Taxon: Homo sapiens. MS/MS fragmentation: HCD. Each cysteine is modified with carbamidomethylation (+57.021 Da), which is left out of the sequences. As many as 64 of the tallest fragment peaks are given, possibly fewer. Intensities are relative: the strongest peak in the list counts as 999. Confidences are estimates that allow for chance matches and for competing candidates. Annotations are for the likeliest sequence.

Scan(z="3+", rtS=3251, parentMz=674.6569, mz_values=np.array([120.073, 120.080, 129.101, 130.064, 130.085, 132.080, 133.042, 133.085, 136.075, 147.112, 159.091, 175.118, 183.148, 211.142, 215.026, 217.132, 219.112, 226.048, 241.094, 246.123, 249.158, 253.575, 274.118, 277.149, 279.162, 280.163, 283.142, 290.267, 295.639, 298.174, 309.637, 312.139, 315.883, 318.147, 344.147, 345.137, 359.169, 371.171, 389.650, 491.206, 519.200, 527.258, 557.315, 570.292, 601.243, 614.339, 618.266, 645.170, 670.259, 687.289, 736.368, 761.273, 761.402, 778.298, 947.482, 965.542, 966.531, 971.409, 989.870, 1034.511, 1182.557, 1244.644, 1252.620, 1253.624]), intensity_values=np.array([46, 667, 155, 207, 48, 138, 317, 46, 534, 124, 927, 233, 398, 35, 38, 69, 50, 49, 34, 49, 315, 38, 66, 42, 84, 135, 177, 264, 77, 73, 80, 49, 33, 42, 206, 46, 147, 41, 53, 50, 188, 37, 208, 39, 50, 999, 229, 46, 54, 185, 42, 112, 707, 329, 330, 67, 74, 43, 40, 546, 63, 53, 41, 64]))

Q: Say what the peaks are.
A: y1 +R = 175.12 | y4 +PWV = 557.32 | y4²⁺ = 279.16 | y5 +G = 614.34 | y6 +F = 761.40 | y7 +W = 947.48 | y8 +S = 1034.51 | y10 +PL = 1244.64 | b3 +PFN = 359.17 | b4 +C = 519.20 | b5 +V = 618.27 | b6 +C = 778.30 | b5-NH3 = 601.24 | b6-NH3 = 761.27 | b8-NH3 = 971.41 | a2 = 217.13 | a4 = 491.21 | int. PL-CO = 183.15 | int. PL = 211.14 | int. SW-CO = 246.12 | int. SW = 274.12 | int. PLS-H2O = 280.16 | int. PLS = 298.17 | int. CPL = 371.17 | Imm-F = 120.08 | Imm-C(cam) = 133.04 | Imm-W = 159.09

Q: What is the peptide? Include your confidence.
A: PFNCVCPLSWFGPWVR [0.99]

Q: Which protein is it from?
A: Vasorin (VASN, Q6EMK4), residues 299 to 314.

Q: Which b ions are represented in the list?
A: b3, b4, b5 and b6.